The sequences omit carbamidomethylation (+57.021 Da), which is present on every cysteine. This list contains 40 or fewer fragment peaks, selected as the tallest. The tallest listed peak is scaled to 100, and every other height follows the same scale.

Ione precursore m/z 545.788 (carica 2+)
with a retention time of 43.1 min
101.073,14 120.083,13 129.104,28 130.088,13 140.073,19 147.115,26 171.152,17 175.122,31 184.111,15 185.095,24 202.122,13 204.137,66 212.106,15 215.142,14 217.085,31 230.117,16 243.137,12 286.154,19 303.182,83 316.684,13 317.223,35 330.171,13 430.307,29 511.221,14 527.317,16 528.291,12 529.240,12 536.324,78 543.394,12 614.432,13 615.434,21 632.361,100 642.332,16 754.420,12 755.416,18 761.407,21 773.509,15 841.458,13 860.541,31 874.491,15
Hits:
1) TDIEPFVNR (0.98)
Modifications: none | Theoretical neutral mass: 1089.5455 Da | Bonds covered: 4 of 8 | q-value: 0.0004 | Species: Brochothrix thermosphacta | Neutral mass: 1089.561 Da
Peak identities:
120.083	immonium F
175.122	y1
217.085	b2
316.684	y5 2+
330.171	b3
632.361	y5
761.407	y6
874.491	y7

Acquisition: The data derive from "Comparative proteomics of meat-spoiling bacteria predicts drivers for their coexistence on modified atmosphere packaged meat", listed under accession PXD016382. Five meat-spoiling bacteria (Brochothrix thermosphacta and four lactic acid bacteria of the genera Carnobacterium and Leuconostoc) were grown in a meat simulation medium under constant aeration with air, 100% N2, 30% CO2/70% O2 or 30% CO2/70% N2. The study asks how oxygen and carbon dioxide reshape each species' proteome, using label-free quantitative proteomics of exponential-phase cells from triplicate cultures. Sample details: material: bacterial cells; medium: meat simulation medium; time: exponential growth phase. Proteins were subjected to digestion with trypsin. Fragmentation by HCD; spectra measured on Q Exactive HF-X.